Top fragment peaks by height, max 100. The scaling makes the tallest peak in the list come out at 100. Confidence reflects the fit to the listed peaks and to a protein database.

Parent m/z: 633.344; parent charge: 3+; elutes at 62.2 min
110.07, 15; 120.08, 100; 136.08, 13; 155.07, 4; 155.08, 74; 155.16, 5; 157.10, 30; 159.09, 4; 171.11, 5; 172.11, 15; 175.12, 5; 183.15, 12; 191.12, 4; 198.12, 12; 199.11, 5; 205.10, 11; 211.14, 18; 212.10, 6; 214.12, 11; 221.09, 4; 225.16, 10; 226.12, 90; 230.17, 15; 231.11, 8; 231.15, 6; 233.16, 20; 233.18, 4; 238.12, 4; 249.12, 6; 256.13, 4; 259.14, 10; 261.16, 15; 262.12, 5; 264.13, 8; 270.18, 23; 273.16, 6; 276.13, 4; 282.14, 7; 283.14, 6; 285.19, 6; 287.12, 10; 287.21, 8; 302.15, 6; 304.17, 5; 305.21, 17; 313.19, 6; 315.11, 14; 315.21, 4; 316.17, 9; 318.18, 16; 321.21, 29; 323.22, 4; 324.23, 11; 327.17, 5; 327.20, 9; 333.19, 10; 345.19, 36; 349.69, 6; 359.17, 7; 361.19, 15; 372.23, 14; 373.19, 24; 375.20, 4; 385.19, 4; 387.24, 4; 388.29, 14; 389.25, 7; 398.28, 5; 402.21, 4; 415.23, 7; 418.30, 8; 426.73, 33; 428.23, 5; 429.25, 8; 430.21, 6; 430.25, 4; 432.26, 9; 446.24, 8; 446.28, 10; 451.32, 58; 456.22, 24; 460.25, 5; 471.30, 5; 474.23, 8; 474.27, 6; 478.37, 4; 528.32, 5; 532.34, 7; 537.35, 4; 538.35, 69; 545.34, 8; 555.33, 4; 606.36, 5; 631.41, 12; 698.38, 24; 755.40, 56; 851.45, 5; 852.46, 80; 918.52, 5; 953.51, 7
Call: GVLFGVPGAFTPGC(+57.02)SK(+304.21) (0.99)
Mods: carbamidomethylation on C14 and a TMTpro tag on K16
Monoisotopic mass: 1897.0092 Da
Intensity explained: 49%
Organism: Homo sapiens
Residues whose order the peaks leave open: G1-V2, F4-G5, V6-F10
Peak labels: immonium F (120.08), b2 (157.10), internal PGA (226.12), internal TPG-18 (238.12), internal TPG (256.13), b3 (270.18), internal GAF (276.13), internal FGV (304.17), whole tag (305.21), internal PGC(+57.02) (315.11), internal LFG (318.18), y3(2+) (349.69), internal PGAF (373.19), y5(2+) (426.73), a5 (446.28), y1 (451.32), internal PGAFT (474.23), b5 (474.27), y2 (538.35), b6-18 (555.33), y3 (698.38), y4 (755.40), y5 (852.46), y6 (953.51)

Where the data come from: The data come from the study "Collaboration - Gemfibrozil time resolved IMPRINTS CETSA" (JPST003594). The sample was prepared from Homo sapiens. The sample: strain: PC3; fraction: 17. The digestion used trypsin. The fragmentation method was HCD, and the measurements were made on Q Exactive.